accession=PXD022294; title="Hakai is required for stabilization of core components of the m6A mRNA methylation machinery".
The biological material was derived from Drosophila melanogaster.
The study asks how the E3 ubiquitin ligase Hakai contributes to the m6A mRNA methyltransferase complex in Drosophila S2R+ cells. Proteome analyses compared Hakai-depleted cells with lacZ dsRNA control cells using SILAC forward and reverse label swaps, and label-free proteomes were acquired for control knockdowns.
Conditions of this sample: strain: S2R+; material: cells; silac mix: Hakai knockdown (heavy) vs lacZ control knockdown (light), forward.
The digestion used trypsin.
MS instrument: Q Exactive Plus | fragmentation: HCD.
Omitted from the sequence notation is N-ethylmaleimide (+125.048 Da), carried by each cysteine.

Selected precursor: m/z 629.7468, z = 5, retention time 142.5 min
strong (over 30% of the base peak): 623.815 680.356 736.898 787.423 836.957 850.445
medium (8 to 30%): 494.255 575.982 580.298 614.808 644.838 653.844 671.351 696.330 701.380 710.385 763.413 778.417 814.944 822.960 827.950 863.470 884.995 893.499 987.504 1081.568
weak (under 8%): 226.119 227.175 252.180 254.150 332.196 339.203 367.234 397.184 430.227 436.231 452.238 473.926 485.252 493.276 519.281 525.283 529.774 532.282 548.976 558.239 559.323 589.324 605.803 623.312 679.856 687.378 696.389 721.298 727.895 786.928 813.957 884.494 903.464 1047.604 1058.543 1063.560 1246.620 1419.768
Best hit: EIK[Label:13C(6)15N(2)]ELHWHPQLPGVLLSTAHSGFNIFR[Label:13C(6)15N(4)]
Match probability: 0.99
PTMs: a heavy SILAC label on K3 and a heavy SILAC label on R27
Elemental formula: C134[13C]12H220N34[15N]6O37
Error: +6.0 ppm
Bonds covered: 15 of 26
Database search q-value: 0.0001
Neutral mass: 3143.698 Da
Assignments: 332.20: y(2) | 559.32: y(4) | 763.41: y(6) | 850.45: y(7) | 987.50: y(8) | 494.26: y(8)²⁺ | 1058.54: y(9) | 529.77: y(9)²⁺ | 580.30: y(10)²⁺ | 1246.62: y(11) | 623.82: y(11)²⁺ | 680.36: y(12)²⁺ | 736.90: y(13)²⁺ | 814.94: y(15)²⁺ | 863.47: y(16)²⁺ | 575.98: y(16)³⁺ | 1081.57: b(8) | 653.84: b(10)²⁺ | 436.23: b(10)³⁺ | 1419.77: b(11) | 710.39: b(11)²⁺ | 473.93: b(11)³⁺ | 787.42: b(13)²⁺ | 525.28: b(13)³⁺ | 836.96: b(14)²⁺ | 893.50: b(15)²⁺ | 696.39: b(18)³⁺ | 485.25: y(8)-H2O²⁺ | 614.81: y(11)-H2O²⁺ | 671.35: y(12)-H2O²⁺ | 727.90: y(13)-H2O²⁺ | 1063.56: b(8)-H2O | 532.28: b(8)-H2O²⁺ | 644.84: b(10)-H2O²⁺ | 701.38: b(11)-H2O²⁺ | 778.42: b(13)-H2O²⁺ | 827.95: b(14)-H2O²⁺ | 884.49: b(15)-H2O²⁺ | 786.93: prec⁴⁺ | 226.12: internal PQ | 227.18: internal LL | 254.15: internal PGV | 339.20: internal PQL | 367.23: internal LPGV | 397.18: internal STAH | 493.28: internal PQLPG | 885.00: b(15)-H2O²⁺ 13C